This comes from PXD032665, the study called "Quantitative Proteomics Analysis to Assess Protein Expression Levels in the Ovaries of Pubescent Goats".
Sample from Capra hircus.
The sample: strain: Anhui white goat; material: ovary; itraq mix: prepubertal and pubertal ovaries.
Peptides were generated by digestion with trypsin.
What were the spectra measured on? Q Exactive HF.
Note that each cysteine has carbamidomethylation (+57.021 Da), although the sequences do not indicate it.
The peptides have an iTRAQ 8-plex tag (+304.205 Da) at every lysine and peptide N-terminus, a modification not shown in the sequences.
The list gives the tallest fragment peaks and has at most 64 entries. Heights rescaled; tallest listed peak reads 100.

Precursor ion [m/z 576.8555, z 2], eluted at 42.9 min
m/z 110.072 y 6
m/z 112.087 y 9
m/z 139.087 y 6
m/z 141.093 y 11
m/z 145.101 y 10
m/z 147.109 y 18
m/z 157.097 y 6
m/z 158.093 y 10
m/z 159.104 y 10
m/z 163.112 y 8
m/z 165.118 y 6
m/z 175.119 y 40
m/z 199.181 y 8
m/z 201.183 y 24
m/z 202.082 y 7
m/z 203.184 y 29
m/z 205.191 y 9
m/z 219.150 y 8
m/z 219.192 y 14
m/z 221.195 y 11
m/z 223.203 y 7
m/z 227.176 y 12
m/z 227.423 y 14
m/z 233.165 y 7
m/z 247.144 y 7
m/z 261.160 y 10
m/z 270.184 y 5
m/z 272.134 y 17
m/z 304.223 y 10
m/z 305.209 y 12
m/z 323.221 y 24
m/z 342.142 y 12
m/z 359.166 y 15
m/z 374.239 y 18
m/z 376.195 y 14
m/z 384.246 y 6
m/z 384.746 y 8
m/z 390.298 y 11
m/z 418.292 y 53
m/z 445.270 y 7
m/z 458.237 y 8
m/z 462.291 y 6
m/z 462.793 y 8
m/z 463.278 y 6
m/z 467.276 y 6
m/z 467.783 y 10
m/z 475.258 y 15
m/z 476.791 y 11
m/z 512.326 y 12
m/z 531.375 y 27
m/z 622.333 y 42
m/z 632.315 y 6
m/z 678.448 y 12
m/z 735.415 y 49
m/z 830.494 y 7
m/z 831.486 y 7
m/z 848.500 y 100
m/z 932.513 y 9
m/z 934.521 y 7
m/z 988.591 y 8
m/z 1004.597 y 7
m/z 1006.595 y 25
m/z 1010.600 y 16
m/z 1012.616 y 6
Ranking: {"LIFVSNR": "98%"}
PTMs: only the fixed ones
Precursor error: -0.4 ppm
Matched intensity: 35%
Measured neutral mass: 1151.696 Da
Residues whose order the peaks leave open: S5-N6
Fragment annotation: 175.119 -> y1 | 376.195 -> y3 | 475.258 -> y4 | 622.333 -> y5 | 735.415 -> y6 | 418.292 -> b1 | 531.375 -> b2 | 678.448 -> b3 | 158.093 -> y1-17 | 272.134 -> y2-17 | 359.166 -> y3-17 | 458.237 -> y4-17 | 390.298 -> a1 | 112.087 -> Imm-R-17